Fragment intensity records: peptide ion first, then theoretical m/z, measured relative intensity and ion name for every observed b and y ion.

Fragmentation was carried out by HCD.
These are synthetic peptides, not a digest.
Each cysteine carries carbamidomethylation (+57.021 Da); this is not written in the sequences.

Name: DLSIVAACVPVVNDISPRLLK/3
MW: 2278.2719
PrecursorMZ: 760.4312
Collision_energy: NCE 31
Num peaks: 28
147.113 9 y1
187.144 2 y3(2+)
229.118 47 b2
260.197 6 y2
316.150 65 b3
429.234 22 b4
528.303 14 b5
577.848 3 y10(2+)
599.340 3 b6
626.435 15 y5
670.377 3 b7
675.909 93 y12(2+)
713.467 18 y6
725.443 20 y13(2+)
805.458 20 y14(2+)
826.551 15 y7
840.977 39 y15(2+)
876.495 58 y16(2+)
926.030 46 y17(2+)
941.578 6 y8
982.572 7 y18(2+)
1026.088 10 y19(2+)
1055.621 24 y9
1154.689 13 y10
1253.758 4 y11
1350.810 100 y12
1449.879 6 y13
1609.909 2 y14

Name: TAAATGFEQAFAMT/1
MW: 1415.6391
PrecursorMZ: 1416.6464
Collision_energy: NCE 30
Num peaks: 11
173.092 13 b2
244.129 38 b3
315.166 44 b4
416.214 19 b5
473.235 26 b6
620.304 42 b7
749.346 50 b8
877.405 53 b9
948.442 100 b10
1095.510 25 b11
1166.548 24 b12

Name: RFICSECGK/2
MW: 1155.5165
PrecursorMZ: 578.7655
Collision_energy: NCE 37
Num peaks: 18
147.113 43 y1
204.134 76 y2
289.149 5 b4(2+)
304.177 10 b2
332.665 2 b5(2+)
364.165 69 y3
397.187 1 b6(2+)
417.261 32 b3
493.208 7 y4
577.292 36 b4
580.240 12 y5
664.324 35 b5
740.270 14 y6
793.366 100 b6
853.354 5 y7
953.397 22 b7
1000.423 5 y8
1010.418 26 b8

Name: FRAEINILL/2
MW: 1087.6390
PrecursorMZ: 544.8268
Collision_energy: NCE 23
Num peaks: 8
132.102 15 y1
245.186 35 y2
366.195 12 b6(2+)
422.737 35 b7(2+)
479.279 20 b8(2+)
731.383 37 b6
844.468 100 b7
957.552 13 b8

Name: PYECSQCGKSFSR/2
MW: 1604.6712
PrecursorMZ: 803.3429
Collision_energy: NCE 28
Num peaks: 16
261.123 40 b2
262.151 16 y2
390.166 37 b3
409.219 14 y3
496.251 43 y4
550.197 14 b4
608.763 27 y10(2+)
673.285 100 y11(2+)
681.368 21 y6
754.816 96 y12(2+)
841.398 38 y7
969.457 17 y8
1056.489 53 y9
1110.434 16 b9
1216.520 64 y10
1345.562 45 y11

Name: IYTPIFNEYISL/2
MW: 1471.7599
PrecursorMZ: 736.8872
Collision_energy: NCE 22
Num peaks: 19
132.102 11 y1
219.134 100 y2
277.155 19 b2
332.218 8 y3
378.202 22 b3
475.255 1 b4
495.281 5 y4
588.339 13 b5
624.324 4 y5
735.408 11 b6
738.367 7 y6
849.451 7 b7
885.435 11 y7
978.493 21 b8
1095.572 18 y9
1141.556 33 b9
1196.620 3 y10
1254.641 33 b10
1341.672 3 b11

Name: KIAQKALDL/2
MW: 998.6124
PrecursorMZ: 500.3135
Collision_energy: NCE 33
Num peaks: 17
132.102 36 y1
242.186 21 b2
247.129 46 y2
313.223 16 b3
320.711 7 b6(2+)
377.253 9 b7(2+)
431.250 2 y4
434.766 34 b8(2+)
441.282 23 b4
559.345 43 y5
569.377 16 b5
640.414 16 b6
687.404 14 y6
753.498 22 b7
758.441 100 y7
868.525 12 b8
871.525 35 y8

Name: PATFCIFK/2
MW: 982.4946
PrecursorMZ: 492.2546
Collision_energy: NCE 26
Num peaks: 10
147.113 54 y1
169.097 65 b2
270.145 18 b3
294.181 24 y2
567.296 12 y4
577.244 6 b5
690.328 13 b6
714.364 18 y5
815.412 100 y6
886.449 75 y7

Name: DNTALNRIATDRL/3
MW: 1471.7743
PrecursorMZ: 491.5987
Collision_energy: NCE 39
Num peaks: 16
132.102 6 y1
230.077 32 b2
288.203 41 y2
331.125 5 b3
403.230 5 y3
422.754 7 y7(2+)
479.775 100 y8(2+)
485.259 5 b9(2+)
504.278 21 y4
536.317 72 y9(2+)
571.836 51 y10(2+)
575.315 41 y5
622.359 33 y11(2+)
671.347 7 b12(2+)
679.381 1 y12(2+)
688.399 18 y6

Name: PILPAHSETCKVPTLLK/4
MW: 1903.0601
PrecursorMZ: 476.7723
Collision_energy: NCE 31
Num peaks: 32
147.113 20 y1
187.144 3 y3(2+)
211.144 43 b2
260.197 9 y2
286.194 26 y5(2+)
315.192 5 b6(2+)
324.228 15 b3
335.729 3 y6(2+)
373.281 5 y3
412.213 3 b11(3+)
423.229 4 b8(2+)
445.236 22 b12(3+)
471.590 4 y12(3+)
473.753 4 b9(2+)
474.329 7 y4
477.587 5 b13(3+)
492.318 6 b5
527.620 22 y14(3+)
530.315 4 y9(2+)
548.964 3 b15(3+)
553.769 7 b10(2+)
565.315 11 y15(3+)
571.381 100 y5
617.816 9 b11(2+)
638.352 9 y11(2+)
667.350 4 b12(2+)
670.450 7 y6
706.882 5 y12(2+)
742.401 9 y13(2+)
790.927 12 y14(2+)
946.499 3 b9
1106.530 4 b10

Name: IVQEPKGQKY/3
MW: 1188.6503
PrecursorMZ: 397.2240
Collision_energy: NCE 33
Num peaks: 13
182.081 23 y1
213.160 14 b2
310.176 29 y2
312.179 2 y5(2+)
360.706 24 y6(2+)
438.235 2 y3
489.256 9 y8(2+)
495.256 29 y4
538.790 12 y9(2+)
623.351 20 y5
720.404 100 y6
849.446 27 y7
977.505 4 y8

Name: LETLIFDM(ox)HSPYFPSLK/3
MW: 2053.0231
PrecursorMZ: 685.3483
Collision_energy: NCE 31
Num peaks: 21
147.113 21 y1
243.134 100 b2
260.197 12 y2
344.182 41 b3
347.229 8 y3
444.282 81 y4
457.266 12 b4
591.350 14 y5
611.800 17 y10(2+)
669.313 15 y11(2+)
742.848 72 y12(2+)
799.390 63 y13(2+)
832.445 7 b7
851.466 49 y7
855.932 24 y14(2+)
906.455 70 y15(2+)
938.498 30 y8
970.977 8 y16(2+)
1075.557 14 y9
1222.593 7 y10
1484.688 5 y12

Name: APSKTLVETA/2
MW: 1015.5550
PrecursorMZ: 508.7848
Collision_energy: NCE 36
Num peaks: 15
169.097 21 b2
191.103 100 y2
256.129 9 b3
320.145 3 y3
384.224 10 b4
464.261 10 b9(2+)
473.266 5 y9(2+)
485.272 10 b5
598.356 23 b6
697.424 27 b7
761.440 3 y7
826.467 22 b8
848.472 8 y8
927.515 4 b9
945.525 2 y9